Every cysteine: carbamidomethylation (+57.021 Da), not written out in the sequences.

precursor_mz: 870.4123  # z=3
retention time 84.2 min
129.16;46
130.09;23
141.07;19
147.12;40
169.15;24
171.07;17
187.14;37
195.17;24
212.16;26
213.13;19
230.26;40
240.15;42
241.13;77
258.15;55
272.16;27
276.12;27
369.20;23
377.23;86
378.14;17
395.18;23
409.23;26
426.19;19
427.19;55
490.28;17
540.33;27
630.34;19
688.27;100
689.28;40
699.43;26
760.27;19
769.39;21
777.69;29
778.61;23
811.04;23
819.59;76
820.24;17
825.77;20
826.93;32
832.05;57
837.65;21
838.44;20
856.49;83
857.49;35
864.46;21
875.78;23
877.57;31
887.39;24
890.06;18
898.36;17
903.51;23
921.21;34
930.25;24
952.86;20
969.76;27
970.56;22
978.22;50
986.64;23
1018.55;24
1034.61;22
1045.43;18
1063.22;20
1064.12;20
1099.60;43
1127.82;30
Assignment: QEEGLNSTVAEREET(ph)PAPTITEK, high
From protein: Transcription initiation factor IIF subunit alpha (TFG1, P41895) | Organism: Saccharomyces cerevisiae | Neutral mass: 2608.215 Da
Assigned peaks: y1-H2O (129.16); y1 (147.12); a2 (230.26); b2-H2O (240.15); b2-NH3 (241.13); b2 (258.15); y2 (276.12); b3-H2O (369.20); y3 (377.23); y3 13C (378.14); b4-H2O (426.19); b4-NH3 (427.19); y4 (490.28); b5-NH3 (540.33); y6 (688.27); y6 13C (689.28); y8 (856.49); y8 13C (857.49); p-H2O³⁺ (864.46); y15²⁺ (875.78); b15²⁺ (877.57); y17-H3PO4²⁺ (921.21); y18-H3PO4²⁺ (978.22); y19-H3PO4²⁺ (1034.61); y20-H3PO4²⁺ (1063.22); y21-H3PO4²⁺ (1127.82)

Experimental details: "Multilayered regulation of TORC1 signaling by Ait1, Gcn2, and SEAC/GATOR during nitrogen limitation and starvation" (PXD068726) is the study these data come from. The analysed material came from Saccharomyces cerevisiae. Protease: trypsin. Recorded on Orbitrap Fusion Lumos. Fragments were measured at unit resolution, so match them within 0.5 m/z.